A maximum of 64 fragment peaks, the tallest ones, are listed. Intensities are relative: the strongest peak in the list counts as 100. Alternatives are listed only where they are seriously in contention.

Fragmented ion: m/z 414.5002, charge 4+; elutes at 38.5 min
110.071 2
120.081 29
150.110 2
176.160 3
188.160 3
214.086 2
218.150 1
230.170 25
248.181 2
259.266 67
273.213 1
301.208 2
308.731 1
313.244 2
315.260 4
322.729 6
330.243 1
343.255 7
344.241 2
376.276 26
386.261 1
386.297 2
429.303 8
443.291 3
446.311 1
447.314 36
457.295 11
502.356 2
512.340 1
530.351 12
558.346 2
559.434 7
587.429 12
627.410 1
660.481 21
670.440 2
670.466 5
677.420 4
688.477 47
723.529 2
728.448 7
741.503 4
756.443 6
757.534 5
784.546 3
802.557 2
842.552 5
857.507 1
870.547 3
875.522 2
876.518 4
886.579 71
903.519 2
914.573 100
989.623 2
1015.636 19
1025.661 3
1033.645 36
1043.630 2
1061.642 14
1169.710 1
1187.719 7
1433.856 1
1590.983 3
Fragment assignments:
ion	m/z
y1 +K(tmt)	376.276
y2 +A	447.314
b1 +(tmt)-K(tmt)	587.429
b2 +T	688.477
b4 +PE	914.573
b5 +F	1061.642
y2-H2O	429.303
y3-CH4SO	530.351
y4-CH4SO	677.420
y6-CH4SO	903.519
b2-H2O	670.466
b5-H2O	1043.630
a1	559.434
a2	660.481
a3	757.534
a4	886.579
a5	1033.645
immonium F	120.081
cleaved tag	230.170
Assignment: (tmt)-K(tmt)TPEFM(ox)AK(tmt)
Confidence: almost certain
Runners-up: none found
Theoretical neutral mass: 1653.9732 Da
Explained intensity: 69%
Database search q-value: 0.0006
Protein: Alkaline phosphatase 4 (phoA, P19406)
Residues: 355-362
Taxon: Bacillus subtilis
Measured neutral mass: 1653.972 Da

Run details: The sample is from Bacillus subtilis PY79. Conditions of this sample: strain: PY79; material: mature spores; extract: high pH reversed-phase peptide fraction; fraction: 6. Enzyme used for proteolysis: trypsin. MS/MS acquired on Orbitrap Fusion.